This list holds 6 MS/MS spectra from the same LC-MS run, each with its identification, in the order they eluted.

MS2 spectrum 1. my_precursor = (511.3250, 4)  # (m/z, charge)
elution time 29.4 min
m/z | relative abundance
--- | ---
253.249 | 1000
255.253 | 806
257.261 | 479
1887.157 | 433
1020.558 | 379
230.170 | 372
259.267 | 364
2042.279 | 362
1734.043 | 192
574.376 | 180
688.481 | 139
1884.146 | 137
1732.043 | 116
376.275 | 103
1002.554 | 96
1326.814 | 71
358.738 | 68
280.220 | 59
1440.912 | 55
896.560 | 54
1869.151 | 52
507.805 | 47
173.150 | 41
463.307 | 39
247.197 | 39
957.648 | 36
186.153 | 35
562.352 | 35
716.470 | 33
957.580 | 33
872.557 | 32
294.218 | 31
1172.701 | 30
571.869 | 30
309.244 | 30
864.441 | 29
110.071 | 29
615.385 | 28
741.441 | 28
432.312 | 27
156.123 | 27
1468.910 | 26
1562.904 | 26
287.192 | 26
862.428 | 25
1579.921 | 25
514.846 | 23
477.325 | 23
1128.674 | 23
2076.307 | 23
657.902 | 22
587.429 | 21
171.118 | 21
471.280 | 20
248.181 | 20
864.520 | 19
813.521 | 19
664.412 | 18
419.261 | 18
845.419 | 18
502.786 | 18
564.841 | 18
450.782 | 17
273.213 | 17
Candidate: (tmt)-K(tmt)EPSGGPK(tmt)PTK(tmt)
Confidence in the match: 90%
Chemical formula: C81[13C]16H164N18[15N]4O24
Bonds covered: 9 of 10
Measured neutral mass: 2041.271 Da
Annotation:
230.170,intact tag
294.218,b1^2
358.738,b2^2
376.275,y1
450.782,b4^2
477.325,y2
507.805,b6^2
514.846,y5^2
571.869,y7^2
574.376,y3
587.429,b1
615.385,y8^2
688.481,a2
716.470,b2
813.521,b3
957.580,b5
1326.814,y9
1440.912,a8
1468.910,b8
2042.279,precursor

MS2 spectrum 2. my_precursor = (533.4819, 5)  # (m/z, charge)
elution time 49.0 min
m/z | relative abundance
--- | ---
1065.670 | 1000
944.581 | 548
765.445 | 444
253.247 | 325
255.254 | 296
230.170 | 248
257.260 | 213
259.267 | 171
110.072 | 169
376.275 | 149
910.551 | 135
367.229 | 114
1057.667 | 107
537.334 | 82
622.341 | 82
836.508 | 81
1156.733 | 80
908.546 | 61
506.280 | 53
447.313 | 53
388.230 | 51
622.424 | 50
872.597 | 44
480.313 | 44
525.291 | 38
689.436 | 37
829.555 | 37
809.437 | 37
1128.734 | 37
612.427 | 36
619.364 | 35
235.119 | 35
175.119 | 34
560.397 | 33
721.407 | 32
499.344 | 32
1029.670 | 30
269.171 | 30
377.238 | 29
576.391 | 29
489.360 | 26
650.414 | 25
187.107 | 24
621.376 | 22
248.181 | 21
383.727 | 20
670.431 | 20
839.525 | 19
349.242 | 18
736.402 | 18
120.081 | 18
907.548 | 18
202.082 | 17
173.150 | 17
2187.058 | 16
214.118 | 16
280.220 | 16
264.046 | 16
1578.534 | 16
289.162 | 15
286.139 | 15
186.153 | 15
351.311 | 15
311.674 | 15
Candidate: [+229.1629]-K[+229.1629]LEDIVPSSHNC[+45.9877]DVPHVNR
Confidence in the match: 90%
Measured neutral mass: 2662.373 Da
Annotation:
110.072,imm(H)
175.119,y1
230.170,intact tag
289.162,y2
311.674,y5^2
388.230,y3
525.291,y4
622.341,y5
721.407,y6
829.555,b3
944.581,b4
1029.670,a5
1057.667,b5
1128.734,a6
1156.733,b6

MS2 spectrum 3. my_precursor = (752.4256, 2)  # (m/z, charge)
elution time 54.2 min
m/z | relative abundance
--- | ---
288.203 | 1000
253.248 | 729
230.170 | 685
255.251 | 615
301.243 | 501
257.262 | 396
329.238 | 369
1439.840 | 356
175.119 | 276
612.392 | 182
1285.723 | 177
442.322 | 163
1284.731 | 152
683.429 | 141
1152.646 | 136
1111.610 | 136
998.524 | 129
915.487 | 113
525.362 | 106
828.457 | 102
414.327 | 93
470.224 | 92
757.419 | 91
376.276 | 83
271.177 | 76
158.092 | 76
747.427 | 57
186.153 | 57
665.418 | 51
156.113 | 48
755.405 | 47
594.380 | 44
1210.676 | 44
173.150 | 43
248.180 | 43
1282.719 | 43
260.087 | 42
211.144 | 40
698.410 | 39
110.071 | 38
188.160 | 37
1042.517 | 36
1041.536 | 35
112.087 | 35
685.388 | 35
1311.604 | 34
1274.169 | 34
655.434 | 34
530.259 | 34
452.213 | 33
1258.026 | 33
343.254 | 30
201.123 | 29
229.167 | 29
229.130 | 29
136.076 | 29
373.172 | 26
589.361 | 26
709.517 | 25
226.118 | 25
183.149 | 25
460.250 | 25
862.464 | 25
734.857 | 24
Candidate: (tmt)-VLM(ox)SAPLSGDLR
Confidence in the match: 99%
Chemical formula: C62[13C]4H115N16[15N]O20S
Bonds covered: 8 of 11
Measured neutral mass: 1502.837 Da
Annotation:
112.087,imm(R-NH3)
158.092,y1-NH3
175.119,y1
230.170,intact tag
260.087,internal SGD
271.177,y2-NH3
288.203,y2
301.243,a1
329.238,b1
373.172,internal LSGD
414.327,a2
442.322,b2
460.250,y4
470.224,internal PLSGD
525.362,b3-CH4SO
530.259,y5-NH3
589.361,b3
612.392,b4-CH4SO
683.429,b5-CH4SO
747.427,b5
757.419,y7
828.457,y8
915.487,y9
998.524,y10-CH4SO
1111.610,y11-CH4SO
1152.646,b10-CH4SO

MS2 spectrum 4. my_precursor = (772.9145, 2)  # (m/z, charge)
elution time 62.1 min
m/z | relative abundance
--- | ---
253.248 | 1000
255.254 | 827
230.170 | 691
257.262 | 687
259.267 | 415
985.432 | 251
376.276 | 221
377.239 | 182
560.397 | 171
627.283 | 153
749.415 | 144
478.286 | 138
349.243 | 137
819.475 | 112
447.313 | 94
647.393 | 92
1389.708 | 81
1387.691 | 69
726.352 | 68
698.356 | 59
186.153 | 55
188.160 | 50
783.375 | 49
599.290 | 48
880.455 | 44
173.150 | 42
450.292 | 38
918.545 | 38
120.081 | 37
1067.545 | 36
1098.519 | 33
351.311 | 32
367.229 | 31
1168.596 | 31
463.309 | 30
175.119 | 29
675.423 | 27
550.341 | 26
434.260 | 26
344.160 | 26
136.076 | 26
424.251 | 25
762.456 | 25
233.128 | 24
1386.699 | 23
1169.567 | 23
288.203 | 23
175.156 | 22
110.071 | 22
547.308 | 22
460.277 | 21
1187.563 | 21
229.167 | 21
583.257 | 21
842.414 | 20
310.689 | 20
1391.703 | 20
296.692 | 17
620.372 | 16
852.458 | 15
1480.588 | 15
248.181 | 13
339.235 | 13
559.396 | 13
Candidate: [+229.1629]-FTC[+45.9877]VGSDLAK[+229.1629]
Confidence in the match: 90%
From protein: DUF985 domain-containing protein (KIW84_040664, A0A9D4X603)
Organism: Pisum sativum
Measured neutral mass: 1543.814 Da
Annotation:
120.081,imm(F)
230.170,intact tag
349.243,a1
376.276,y1
377.239,b1
447.313,y2
450.292,a2
460.277,b2-H2O
478.286,b2
560.397,y3
599.290,a3
627.283,b3
675.423,y4
698.356,a4
726.352,b4
762.456,y5
783.375,b5
819.475,y6
918.545,y7
985.432,b7
1067.545,y8
1098.519,b8
1168.596,y9

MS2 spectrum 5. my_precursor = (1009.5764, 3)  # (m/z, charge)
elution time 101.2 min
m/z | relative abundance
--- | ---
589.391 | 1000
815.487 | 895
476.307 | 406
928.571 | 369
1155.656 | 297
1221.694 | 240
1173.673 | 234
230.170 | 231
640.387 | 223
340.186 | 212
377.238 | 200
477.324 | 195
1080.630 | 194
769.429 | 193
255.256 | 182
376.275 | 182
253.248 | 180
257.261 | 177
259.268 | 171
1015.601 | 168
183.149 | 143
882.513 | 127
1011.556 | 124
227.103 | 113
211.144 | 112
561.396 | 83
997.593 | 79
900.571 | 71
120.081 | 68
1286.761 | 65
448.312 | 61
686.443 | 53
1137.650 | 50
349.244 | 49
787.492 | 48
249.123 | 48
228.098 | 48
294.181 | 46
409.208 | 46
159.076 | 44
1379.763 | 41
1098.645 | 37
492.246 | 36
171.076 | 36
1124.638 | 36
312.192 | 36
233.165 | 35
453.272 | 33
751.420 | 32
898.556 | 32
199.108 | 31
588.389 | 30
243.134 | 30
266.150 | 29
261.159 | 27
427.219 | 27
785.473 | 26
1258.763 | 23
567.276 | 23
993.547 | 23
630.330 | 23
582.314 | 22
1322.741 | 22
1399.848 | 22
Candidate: (tmt)-FVIPEISTGIIFTGTPIEIEYTK(tmt)
Confidence in the match: 99%
Chemical formula: C138[13C]8H230N26[15N]2O40
Bonds covered: 20 of 22
From protein: Kunitz-type trypsin inhibitor-like 2 protein (KIW84_013201, A0A9D5GXS4)
Organism: Pisum sativum
Measured neutral mass: 3025.707 Da
Annotation:
120.081,imm(F)
159.076,internal TG
183.149,internal IP-CO
199.108,internal TP
211.144,internal IP
227.103,internal PE
230.170,intact tag
233.165,internal IF-CO
243.134,internal EI
249.123,internal FT
261.159,internal IF
294.181,internal TPI-H2O
312.192,internal TPI
340.186,internal IPE
349.244,a1
376.275,y1
377.238,b1
427.219,internal PEIS
448.312,a2
453.272,internal IPEI
476.307,b2
477.324,y2
561.396,a3
582.314,internal PIEIE
589.391,b3
640.387,y3
686.443,b4
751.420,y4-H2O
769.429,y4
787.492,a5
815.487,b5
882.513,y5
900.571,a6
928.571,b6
993.547,y6-H2O
997.593,b7-H2O
1011.556,y6
1015.601,b7
1098.645,b8-H2O
1124.638,y7
1155.656,b9-H2O
1173.673,b9
1221.694,y8
1258.763,a10
1286.761,b10
1322.741,y9
1379.763,y10
1399.848,b11

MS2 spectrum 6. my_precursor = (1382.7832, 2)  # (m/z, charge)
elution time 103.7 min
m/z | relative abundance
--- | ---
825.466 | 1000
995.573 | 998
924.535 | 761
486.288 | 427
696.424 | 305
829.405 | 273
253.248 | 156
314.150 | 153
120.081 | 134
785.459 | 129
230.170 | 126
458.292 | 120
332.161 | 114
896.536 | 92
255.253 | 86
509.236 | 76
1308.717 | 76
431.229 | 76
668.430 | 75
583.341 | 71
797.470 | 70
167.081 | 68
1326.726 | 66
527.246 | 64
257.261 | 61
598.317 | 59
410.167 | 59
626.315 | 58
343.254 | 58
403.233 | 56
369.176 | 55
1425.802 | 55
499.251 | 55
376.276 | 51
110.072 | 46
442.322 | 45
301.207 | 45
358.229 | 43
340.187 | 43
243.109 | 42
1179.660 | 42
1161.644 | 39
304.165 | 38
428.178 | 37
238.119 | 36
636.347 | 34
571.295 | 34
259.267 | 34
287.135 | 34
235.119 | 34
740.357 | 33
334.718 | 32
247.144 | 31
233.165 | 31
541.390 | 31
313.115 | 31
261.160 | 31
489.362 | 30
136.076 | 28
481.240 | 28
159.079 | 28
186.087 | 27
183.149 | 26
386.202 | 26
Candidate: (tmt)-LVVEDYPYAVDGLEIWAIIK(tmt)
Confidence in the match: 90%
Chemical formula: C127[13C]8H208N24[15N]2O35
Bonds covered: 6 of 19
Measured neutral mass: 2763.552 Da
Annotation:
136.076,imm(Y)
230.170,intact tag
343.254,b1
376.276,y1
442.322,b2
489.362,y2
541.390,b3
785.459,b5

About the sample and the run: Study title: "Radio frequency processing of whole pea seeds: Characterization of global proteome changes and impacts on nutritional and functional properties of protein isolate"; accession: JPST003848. Sample origin: Lathyrus oleraceus subsp. oleraceus. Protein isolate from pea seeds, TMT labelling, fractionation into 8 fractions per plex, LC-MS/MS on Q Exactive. The protease used was trypsin. Data were collected on Q Exactive.